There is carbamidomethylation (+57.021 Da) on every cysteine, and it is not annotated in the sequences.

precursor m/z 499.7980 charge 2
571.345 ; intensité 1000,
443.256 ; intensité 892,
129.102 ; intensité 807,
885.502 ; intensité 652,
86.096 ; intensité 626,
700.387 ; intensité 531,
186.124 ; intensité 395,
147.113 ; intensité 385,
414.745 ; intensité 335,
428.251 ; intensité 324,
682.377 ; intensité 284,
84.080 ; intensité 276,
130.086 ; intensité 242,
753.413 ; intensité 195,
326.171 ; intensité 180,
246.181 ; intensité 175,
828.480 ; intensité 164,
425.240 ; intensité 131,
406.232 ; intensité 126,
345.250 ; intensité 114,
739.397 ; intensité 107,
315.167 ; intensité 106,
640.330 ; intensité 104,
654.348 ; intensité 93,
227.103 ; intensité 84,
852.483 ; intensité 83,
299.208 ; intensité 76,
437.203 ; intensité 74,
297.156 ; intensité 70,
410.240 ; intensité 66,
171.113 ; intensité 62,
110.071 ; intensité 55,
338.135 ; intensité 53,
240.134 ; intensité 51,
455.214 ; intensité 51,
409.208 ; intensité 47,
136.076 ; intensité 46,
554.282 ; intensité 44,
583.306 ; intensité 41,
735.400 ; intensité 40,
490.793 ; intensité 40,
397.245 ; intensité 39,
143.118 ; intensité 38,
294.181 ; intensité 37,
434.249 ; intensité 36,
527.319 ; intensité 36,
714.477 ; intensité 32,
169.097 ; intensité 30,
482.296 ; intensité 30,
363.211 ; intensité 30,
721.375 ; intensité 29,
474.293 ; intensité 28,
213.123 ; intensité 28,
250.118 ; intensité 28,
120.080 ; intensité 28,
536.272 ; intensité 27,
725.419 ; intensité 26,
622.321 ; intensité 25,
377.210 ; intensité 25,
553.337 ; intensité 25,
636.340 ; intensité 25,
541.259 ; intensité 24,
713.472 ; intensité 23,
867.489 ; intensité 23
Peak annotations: 147.113 [y1 +K] | 246.181 [y2 +V] | 345.250 [y3 +V] | 474.293 [y4 +E] | 571.345 [y5 +P] | 700.387 [y6 +E] | 828.480 [y7 +K] | 414.745 [y7^2+] | 885.502 [y8 +G] | 443.256 [y8^2+] | 171.113 [b2 +IG] | 299.208 [b3 +K] | 428.251 [b4 +E] | 654.348 [b6 +PE] | 753.413 [b7 +V] | 377.210 [b7^2+] | 852.483 [b8 +V] | 129.102 [y1-H2O] | 130.086 [y1-NH3] | 553.337 [y5-H2O] | 682.377 [y6-H2O] | 406.232 [y7-NH3^2+] | 867.489 [y8-H2O] | 434.249 [y8-H2O^2+] | 410.240 [b4-H2O] | 636.340 [b6-H2O] | 735.400 [b7-H2O] | 143.118 [a2] | 725.419 [a7] | 490.793 [p-H2O^2+] | 186.124 [GK internal] | 227.103 [EP internal] | 297.156 [GKE-H2O internal] | 315.167 [GKE internal] | 326.171 [PEV internal] | 425.240 [PEVV internal] | 455.214 [EPEV internal] | 84.080 [imm K-NH3] | 86.096 [imm L/I]
Peptide matches:
1) IGKEPEVVK (prob. 99%)
Modified residues: none
Error: +0.7 ppm
Matched intensity: 89%
Taxon: Pisum sativum

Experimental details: Sample species: Lathyrus oleraceus. Recorded for this sample: material: chloroplast membrane fraction; extract: sucrose gradient membrane fraction, in-gel tryptic digest. The enzyme used for digestion was trypsin. MS instrument: Orbitrap Eclipse.